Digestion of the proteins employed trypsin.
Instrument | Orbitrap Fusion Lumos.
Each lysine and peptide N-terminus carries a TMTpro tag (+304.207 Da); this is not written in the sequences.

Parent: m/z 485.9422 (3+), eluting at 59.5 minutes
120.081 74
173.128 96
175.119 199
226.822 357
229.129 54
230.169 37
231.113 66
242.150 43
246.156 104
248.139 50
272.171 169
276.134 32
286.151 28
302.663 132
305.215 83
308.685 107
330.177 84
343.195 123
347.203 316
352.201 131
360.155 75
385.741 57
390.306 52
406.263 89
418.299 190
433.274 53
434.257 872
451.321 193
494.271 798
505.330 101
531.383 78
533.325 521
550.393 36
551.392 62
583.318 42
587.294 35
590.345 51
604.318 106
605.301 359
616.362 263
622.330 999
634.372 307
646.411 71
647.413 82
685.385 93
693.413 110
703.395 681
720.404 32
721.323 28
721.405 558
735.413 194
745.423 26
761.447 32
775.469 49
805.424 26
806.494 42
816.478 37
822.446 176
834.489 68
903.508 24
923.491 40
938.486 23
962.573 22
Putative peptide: EVTSIQFTAR (0.99)
Calculated mass: 1454.8054 Da; Error: -0.4 ppm; Intensity explained: 75%; Bond coverage: 9 of 9; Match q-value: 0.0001; Residues the ladder does not order: none
Annotated peaks: imm F (120.081), y1 (175.119), y2-NH3 (229.129), IQ internal (242.150), y2 (246.156), QF-CO internal (248.139), QF internal (276.134), y5-H2O^2 (302.663), cleaved tag (305.215), y3-NH3 (330.177), y3 (347.203), a1 (406.263), b1 (434.257), y4 (494.271), a2 (505.330), b2 (533.325), y5-H2O (604.318), y5-NH3 (605.301), b3-H2O (616.362), y5 (622.330), b3 (634.372), a4 (693.413), b4-H2O (703.395), b4 (721.405), y6 (735.413), y7-NH3 (805.424), a5 (806.494), b5-H2O (816.478), y7 (822.446), b5 (834.489), y8 (923.491)